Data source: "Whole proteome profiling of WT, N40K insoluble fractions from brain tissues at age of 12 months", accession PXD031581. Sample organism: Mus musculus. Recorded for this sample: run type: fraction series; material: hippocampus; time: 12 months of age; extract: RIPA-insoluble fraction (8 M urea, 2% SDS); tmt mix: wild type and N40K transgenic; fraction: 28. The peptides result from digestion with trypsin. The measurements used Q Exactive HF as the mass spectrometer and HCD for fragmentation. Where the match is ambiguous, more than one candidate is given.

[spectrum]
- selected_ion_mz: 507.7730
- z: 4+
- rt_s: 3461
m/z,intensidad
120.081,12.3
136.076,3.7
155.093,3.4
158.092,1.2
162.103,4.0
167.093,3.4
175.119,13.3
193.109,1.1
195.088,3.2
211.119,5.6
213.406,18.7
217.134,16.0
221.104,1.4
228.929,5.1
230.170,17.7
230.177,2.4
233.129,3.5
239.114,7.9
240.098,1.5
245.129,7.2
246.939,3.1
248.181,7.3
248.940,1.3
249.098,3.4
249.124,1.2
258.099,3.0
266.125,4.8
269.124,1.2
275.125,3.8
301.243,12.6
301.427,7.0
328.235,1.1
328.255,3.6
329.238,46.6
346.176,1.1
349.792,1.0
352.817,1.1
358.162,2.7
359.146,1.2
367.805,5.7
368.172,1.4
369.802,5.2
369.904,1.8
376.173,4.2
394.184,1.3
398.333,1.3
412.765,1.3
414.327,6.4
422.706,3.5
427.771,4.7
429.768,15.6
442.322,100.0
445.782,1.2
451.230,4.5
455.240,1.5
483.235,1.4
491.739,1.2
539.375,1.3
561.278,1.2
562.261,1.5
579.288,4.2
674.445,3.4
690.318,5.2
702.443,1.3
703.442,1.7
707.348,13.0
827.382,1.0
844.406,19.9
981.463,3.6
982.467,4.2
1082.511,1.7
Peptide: (tmt)-VLPYPFTHHQQFER (99%)
Modified residues: a TMT 6/10/11-plex tag on the N-terminus | Explained intensity: 74% | Backbone bonds with an ion: 11 of 13 | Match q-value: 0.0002 | Source protein: U3 small nucleolar RNA-associated protein 14 homolog A (Utp14a, Q640M1) | Location: 681-694 | Species: Mus musculus | Precursor neutral mass: 2027.063 Da
Ions assigned: 175.119 is y1; 451.230 is y3; 579.288 is y4; 707.348 is y5; 844.406 is y6; 422.706 is y6^2+; 981.463 is y7; 1082.511 is y8; 329.238 is b1; 442.322 is b2; 539.375 is b3; 702.443 is b4; 158.092 is y1-NH3; 561.278 is y4-H2O; 562.261 is y4-NH3; 690.318 is y5-NH3; 827.382 is y6-NH3; 301.243 is a1; 414.327 is a2; 674.445 is a4; 211.119 is internal-TH-CO; 217.134 is internal-PF-CO; 221.104 is internal-TH-H2O; 239.114 is internal-TH; 245.129 is internal-PF; 249.124 is internal-FT; 266.125 is internal-HQ; 275.125 is internal-HH; 346.176 is internal-PFT; 358.162 is internal-THH-H2O; 376.173 is internal-THH; 394.184 is internal-HQQ; 483.235 is internal-PFTH; 120.081 is imm. F; 136.076 is imm. Y; 230.170 is cleaved tag; 982.467 is y7 M+1